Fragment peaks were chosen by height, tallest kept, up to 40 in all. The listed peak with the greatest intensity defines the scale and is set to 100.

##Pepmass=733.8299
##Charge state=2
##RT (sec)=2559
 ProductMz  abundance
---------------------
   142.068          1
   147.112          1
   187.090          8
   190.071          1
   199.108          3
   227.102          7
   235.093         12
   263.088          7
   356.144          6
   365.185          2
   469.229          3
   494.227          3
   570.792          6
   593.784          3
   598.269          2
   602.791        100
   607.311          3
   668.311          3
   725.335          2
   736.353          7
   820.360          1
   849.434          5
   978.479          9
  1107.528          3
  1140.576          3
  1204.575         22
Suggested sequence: MMPEEIELEM(ox)AK
Chance of being right: 99%
Chemical formula: C61H103N13O22S3
Bonds covered: 10 of 11
From protein: bMERB domain-containing protein 1 (BMERB1, Q96MC5)
Observed mass: 1465.645 Da
Order not shown by the fragments: M10-A11
Labelled peaks:
mz,ion
147.112,y(1) +K
365.185,y(3) +M(ox)A
494.227,y(4) +E
607.311,y(5) +L
736.353,y(6) +E
849.434,y(7) +I
978.479,y(8) +E
1107.528,y(9) +E
1204.575,y(10) +P
602.791,y(10)(2+)
668.311,y(11)(2+) +M
263.088,b(2) +MM
1140.576,y(10)-64
570.792,y(10)-64(2+)
593.784,y(10)-18(2+)
235.093,a(2)
199.108,internal PE-28
227.102,internal PE
356.144,internal PEE
469.229,internal PEEI
598.269,internal PEEIE

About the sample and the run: The sample was sourced from Homo sapiens. Dissociation method: HCD.